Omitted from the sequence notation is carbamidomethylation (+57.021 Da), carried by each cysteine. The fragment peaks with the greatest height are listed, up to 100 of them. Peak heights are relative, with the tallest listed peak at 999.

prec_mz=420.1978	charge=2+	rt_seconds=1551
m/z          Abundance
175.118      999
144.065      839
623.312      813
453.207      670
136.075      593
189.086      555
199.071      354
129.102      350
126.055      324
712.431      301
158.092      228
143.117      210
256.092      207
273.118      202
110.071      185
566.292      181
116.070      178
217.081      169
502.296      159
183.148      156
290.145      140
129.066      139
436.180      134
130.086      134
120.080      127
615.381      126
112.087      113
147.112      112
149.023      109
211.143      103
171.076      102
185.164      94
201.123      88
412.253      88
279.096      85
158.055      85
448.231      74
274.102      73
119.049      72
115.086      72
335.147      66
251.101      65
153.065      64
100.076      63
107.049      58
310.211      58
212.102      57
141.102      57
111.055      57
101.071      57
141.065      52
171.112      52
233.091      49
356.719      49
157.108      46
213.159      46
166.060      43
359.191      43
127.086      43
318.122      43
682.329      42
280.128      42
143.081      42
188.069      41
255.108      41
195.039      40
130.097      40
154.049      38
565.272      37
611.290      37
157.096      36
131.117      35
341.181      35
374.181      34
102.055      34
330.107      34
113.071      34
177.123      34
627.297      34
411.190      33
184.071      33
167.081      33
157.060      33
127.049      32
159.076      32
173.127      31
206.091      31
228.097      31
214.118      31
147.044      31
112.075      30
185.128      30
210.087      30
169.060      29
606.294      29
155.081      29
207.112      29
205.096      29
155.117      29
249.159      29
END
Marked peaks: y1 +R (175.118); y2 +D (290.145); y3 +Y (453.207); y4 +I (566.292); y5 +G (623.312); b2 +DT (217.081); b3 +G (274.102); y1-H2O (157.108); y1-NH3 (158.092); y2-NH3 (273.118); y3-NH3 (436.180); b2-H2O (199.071); b3-H2O (256.092); a2 (189.086); p-H2O^2 (411.190); int TG-H2O (141.065); int GI-CO (143.117); int TG (159.076); int GI (171.112); int YD-CO (251.101); int YD (279.096); immonium R-NH3 (112.087); immonium Y (136.075)
Best hit: DTGIYDR [95%]
PTMs: none
Elemental formula: C35H54N10O14
Explained intensity: 49%
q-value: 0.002
Neutral mass: 838.381 Da
Order not shown by the fragments: D1-T2

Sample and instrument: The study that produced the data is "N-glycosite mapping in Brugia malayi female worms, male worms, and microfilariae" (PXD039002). The sample under study is from Brugia malayi. Sample details: material: microfilariae; time: microfilariae; treatment: PNGase F deglycosylation in 18O water; extract: total tryptic peptides (no enrichment). The digesting enzyme was trypsin. Which instrument and fragmentation? Q Exactive and HCD.